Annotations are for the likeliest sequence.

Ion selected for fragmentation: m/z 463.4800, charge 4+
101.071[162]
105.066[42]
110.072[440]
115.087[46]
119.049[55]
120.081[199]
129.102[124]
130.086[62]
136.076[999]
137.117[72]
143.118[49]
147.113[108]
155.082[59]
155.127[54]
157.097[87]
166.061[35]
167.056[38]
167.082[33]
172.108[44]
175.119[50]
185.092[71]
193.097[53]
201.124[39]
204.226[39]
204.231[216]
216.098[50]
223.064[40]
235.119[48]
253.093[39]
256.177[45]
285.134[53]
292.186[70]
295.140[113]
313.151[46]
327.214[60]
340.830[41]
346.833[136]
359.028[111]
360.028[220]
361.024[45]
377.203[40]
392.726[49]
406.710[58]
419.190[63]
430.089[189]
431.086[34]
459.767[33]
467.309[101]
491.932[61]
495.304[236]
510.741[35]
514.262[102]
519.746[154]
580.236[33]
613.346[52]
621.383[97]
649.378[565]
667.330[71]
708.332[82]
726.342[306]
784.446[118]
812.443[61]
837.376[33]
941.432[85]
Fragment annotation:
y1 147.113
y3 377.203
y4 514.262
y6 726.342
y8 941.432
y9(2+) 519.746
y9(3+) 346.833
b3 327.214
b5 495.304
b7 649.378
b8 812.443
y1-H2O 129.102
y1-NH3 130.086
y6-H2O 708.332
y7-NH3 837.376
y7-NH3(2+) 419.190
y9-H2O(2+) 510.741
a2 143.118
a5 467.309
a7 621.383
a8 784.446
PG internal 155.082
PS-CO internal 157.097
PS-H2O internal 167.082
PS internal 185.092
SQ internal 216.098
DH internal 253.093
PSQ-H2O internal 295.140
PSQ internal 313.151
PDHTE internal 580.236
Imm-Q 101.071
Imm-H 110.072
Imm-Y 136.076
Possible peptides:
1. GIRPAPGYPSQPDHTEK at M+1, 0.90
Modified residues: none; Formula: C81H124N24O26; Explained intensity: 68%; Order not shown by the fragments: G1-R3, P4-A5, P6-G7, S10-Q11, P12-D13, T15-E16

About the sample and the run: The sample was taken from Homo sapiens. Recorded for this sample: strain: HEK293; material: cells; method: SILAC labelling; fraction: 04. The digest was prepared with trypsin. Method used for fragmentation: HCD.